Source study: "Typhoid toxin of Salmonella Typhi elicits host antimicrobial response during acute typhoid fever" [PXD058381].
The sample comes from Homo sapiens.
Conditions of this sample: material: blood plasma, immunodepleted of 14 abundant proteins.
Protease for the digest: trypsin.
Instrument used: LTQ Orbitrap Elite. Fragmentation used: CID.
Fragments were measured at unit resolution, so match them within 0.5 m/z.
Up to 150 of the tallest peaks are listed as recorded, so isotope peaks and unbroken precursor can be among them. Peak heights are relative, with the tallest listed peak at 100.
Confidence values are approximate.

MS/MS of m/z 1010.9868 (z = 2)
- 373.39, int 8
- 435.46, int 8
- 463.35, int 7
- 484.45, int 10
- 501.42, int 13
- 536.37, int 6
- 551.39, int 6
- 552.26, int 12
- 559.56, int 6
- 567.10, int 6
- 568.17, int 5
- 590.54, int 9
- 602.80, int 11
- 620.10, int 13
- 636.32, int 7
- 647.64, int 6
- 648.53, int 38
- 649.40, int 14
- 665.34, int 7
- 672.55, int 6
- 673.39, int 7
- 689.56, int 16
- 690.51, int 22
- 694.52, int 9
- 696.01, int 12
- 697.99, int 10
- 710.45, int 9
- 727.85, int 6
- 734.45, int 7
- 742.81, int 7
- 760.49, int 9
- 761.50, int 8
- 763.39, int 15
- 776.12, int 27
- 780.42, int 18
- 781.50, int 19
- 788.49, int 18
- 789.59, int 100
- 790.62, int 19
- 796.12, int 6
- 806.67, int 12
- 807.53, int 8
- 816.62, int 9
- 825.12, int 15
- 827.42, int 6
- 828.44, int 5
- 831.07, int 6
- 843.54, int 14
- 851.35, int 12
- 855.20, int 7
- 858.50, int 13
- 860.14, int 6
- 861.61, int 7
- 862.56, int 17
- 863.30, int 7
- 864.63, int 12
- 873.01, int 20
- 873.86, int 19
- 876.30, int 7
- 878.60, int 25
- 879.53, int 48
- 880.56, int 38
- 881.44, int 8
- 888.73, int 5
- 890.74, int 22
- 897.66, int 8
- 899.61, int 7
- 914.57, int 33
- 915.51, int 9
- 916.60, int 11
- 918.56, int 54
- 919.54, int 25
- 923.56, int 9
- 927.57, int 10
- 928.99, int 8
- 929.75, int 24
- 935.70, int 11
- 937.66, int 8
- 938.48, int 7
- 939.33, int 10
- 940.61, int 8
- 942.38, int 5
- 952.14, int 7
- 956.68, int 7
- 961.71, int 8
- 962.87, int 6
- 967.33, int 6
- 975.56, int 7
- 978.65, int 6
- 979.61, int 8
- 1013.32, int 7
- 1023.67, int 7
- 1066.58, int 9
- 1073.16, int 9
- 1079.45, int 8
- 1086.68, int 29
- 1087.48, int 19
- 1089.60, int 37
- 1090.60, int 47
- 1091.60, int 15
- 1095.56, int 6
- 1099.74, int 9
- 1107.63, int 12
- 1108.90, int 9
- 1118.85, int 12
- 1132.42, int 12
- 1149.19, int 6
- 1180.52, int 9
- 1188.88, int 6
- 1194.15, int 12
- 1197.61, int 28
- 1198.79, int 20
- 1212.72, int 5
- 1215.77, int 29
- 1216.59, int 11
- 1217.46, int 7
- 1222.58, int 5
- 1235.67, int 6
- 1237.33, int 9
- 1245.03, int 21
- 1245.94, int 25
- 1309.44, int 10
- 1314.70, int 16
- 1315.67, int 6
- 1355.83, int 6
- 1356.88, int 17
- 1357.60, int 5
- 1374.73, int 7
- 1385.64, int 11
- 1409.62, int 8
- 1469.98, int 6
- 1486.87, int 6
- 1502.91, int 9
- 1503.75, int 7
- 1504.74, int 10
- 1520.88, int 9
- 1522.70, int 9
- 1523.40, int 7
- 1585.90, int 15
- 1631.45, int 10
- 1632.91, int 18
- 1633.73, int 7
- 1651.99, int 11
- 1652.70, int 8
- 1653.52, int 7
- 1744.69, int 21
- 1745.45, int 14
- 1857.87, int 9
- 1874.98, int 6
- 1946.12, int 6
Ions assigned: 373.39 = y3+ +LLK, 501.42 = y4+ +Q, 648.53 = y5+ +F, 763.39 = y6+ +D, 914.57 = y7+ +C(triox), 1086.68 = y9+ +GD, 1215.77 = y10+ +E, 1314.70 = y11+ +V, 1385.64 = y12+ +A, 1522.70 = y13+ +H, 1651.99 = y14+ +E, 890.74 = y15++ +K, 636.32 = b5+, 806.67 = b7+ +AV, 935.70 = b8+ +E, 1107.63 = b10+ +GD, 1520.88 = b13+ +C(triox)DF, 484.45 = y4-NH3+, 1197.61 = y10-H2O+, 689.56 = b6-H2O+, 690.51 = b6-NH3+, 788.49 = b7-H2O+, 789.59 = b7-NH3+, 918.56 = b8-NH3+, 975.56 = b9-NH3+, 1089.60 = b10-H2O+, 1090.60 = b10-NH3+, 1355.83 = b12-H2O+, 1857.87 = b16-NH3+, 649.40 = y5+ isotope, 790.62 = b7-NH3+ isotope, 807.53 = b7+ isotope, 915.51 = y7+ isotope, 919.54 = b8-NH3+ isotope, 1087.48 = y9+ isotope, 1091.60 = b10-NH3+ isotope, 1198.79 = y10-H2O+ isotope, 1216.59 = y10+ isotope, 1315.67 = y11+ isotope
Match: QLKEHAVEGDC(triox)DFQLLK
Match confidence: good, 90%
Other contenders: none
Modified residues: trioxidation on C11; Formula: C86H137N23O31S; Monoisotopic mass: 2019.9572 Da; Error: +0.9 ppm; Bonds covered: 12 of 16; From protein: Alpha-2-HS-glycoprotein (AHSG, P02765); Location: 104-120; Stretches of unproven order: Q1-L2, G9-D10, L15-K17